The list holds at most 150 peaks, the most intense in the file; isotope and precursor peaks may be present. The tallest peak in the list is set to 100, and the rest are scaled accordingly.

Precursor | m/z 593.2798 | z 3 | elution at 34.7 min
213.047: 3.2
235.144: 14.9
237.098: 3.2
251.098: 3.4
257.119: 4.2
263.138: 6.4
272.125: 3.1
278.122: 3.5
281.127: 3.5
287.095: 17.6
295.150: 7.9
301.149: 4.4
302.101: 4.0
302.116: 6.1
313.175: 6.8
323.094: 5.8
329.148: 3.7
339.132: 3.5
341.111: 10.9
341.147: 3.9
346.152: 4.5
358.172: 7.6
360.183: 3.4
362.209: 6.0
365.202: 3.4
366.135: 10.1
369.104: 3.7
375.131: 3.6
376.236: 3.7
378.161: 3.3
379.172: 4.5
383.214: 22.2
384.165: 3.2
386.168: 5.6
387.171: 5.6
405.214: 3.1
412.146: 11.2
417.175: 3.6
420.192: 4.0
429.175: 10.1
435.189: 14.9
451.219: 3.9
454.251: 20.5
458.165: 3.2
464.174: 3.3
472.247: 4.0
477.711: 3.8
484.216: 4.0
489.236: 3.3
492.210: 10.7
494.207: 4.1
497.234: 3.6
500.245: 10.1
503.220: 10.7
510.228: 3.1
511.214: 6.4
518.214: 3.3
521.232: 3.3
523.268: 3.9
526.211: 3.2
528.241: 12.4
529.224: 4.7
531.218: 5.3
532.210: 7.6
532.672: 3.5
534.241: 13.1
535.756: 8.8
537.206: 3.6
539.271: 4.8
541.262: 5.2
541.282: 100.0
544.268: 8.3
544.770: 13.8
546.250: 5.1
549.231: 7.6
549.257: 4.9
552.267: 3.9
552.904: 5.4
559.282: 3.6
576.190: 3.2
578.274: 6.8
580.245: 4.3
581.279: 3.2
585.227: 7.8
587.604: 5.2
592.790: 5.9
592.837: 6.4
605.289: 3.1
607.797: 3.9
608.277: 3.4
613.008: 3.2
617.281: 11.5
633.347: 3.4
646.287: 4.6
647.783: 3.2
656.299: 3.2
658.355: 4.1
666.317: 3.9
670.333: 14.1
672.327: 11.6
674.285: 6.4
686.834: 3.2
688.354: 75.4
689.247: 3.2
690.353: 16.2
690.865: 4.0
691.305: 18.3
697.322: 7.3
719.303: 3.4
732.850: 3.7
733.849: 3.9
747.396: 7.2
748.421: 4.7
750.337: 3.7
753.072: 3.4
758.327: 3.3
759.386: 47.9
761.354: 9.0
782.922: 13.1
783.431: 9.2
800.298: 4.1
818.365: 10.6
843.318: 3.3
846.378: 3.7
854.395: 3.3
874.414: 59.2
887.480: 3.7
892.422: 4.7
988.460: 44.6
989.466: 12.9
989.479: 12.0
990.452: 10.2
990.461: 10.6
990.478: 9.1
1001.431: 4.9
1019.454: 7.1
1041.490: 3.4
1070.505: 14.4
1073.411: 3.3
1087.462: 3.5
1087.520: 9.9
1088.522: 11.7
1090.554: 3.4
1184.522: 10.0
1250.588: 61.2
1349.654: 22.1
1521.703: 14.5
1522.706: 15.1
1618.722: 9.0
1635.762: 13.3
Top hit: AANGDVYVNDAFSAAHR
Posterior probability: 99%
Mods: none; Chemical formula: C76H112N24O26; Explained intensity: 61%; Backbone bonds with an ion: 13 of 16; From protein: Phosphoglycerate kinase (pgk, B8H4J9); Precursor neutral mass: 1776.818 Da; Residues whose order the peaks leave open: A15-R17
Fragment ions:
internal VY-CO: 235.144
internal VY: 263.138
internal GDV: 272.125
internal NGD: 287.095
y2-NH3: 295.150
internal VYV: 362.209
y3-H2O: 365.202
y3: 383.214
internal NGDV: 386.168
b5-NH3: 412.146
b5: 429.175
internal GDVY: 435.189
y4: 454.251
internal YVND: 492.210
a6: 500.245
b6-H2O: 510.228
b6-NH3: 511.214
y5-H2O: 523.268
b6: 528.241
y10-NH3²⁺: 535.756
y5: 541.282
y10²⁺: 544.268
p-NH3³⁺: 587.604
y11-NH3²⁺: 617.281
y12-H2O²⁺: 666.317
y6-H2O: 670.333
b7-NH3: 674.285
y6: 688.354
b7: 691.305
y13²⁺: 732.850
y7: 759.386
y14²⁺: 761.354
y15²⁺: 818.365
y8: 874.414
y9: 988.460
y9 iso1: 989.466
y9 iso2: 990.461
b10-H2O: 1001.431
b10: 1019.454
y10-NH3: 1070.505
y10: 1087.520
y10 iso1: 1088.522
y11: 1250.588
y12: 1349.654
y14: 1521.703
y14 iso1: 1522.706
y15-NH3: 1618.722
y15: 1635.762

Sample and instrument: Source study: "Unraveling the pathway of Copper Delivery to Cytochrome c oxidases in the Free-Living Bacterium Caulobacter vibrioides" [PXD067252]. Material from Caulobacter vibrioides NA1000 was analysed. Proteins were cut into peptides with trypsin. What were the spectra measured on? timsTOF Pro.